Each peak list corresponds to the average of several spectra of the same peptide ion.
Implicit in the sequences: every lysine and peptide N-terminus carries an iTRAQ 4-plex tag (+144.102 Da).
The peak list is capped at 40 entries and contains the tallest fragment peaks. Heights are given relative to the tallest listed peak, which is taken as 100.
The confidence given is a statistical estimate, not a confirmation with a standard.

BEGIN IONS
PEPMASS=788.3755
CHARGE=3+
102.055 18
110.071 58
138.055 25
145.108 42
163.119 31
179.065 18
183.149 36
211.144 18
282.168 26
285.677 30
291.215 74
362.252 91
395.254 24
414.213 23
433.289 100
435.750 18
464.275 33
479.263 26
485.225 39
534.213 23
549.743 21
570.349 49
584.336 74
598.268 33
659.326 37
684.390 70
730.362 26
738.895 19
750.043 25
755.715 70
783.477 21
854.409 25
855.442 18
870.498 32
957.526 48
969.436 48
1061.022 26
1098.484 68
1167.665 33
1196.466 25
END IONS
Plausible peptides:
1. HLS(ph)STSDDEPLSSVNHAAK - 0.40
2. HLSS(ph)TSDDEPLSSVNHAAK - 0.30
3. HLSSTS(ph)DDEPLSSVNHAAK - 0.15
4. HLSST(ph)SDDEPLSSVNHAAK - 0.10
Localization is not certain.
Protein: Cap-specific mRNA (nucleoside-2'-O-)-methyltransferase 1 (Cmtr1, Q9DBC3) | Protein positions: 25-43 | Organism: Mus musculus
Annotated peaks for the first candidate:
- 433.289: y3
- 362.252: y2
- 584.336: y10 2+
- 291.215: y1
- 684.390: y5
- 755.715: prec-H3PO4 3+
- 1098.484: b9-H3PO4
- 110.071: Imm-H
- 570.349: y4
- 957.526: y8
- 969.436: b8-H3PO4
- 145.108: whole tag
- 485.225: b8-H3PO4 2+
- 183.149: int(PL-CO)
- 1167.665: y10
- 598.268: b10-H3PO4 2+
- 464.275: b3-H3PO4
- 870.498: y7
- 285.677: y4 2+
- 479.263: y8 2+
- 282.168: b1
- 1196.466: b9
- 854.409: b7-H3PO4
- 395.254: b2
- 534.213: b8 2+
- 549.743: b9-H3PO4 2+
- 102.055: Imm-E
- 211.144: int(PL)
- 435.750: y7 2+

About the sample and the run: This sample is of Mus musculus origin. Ion dissociation was performed by HCD.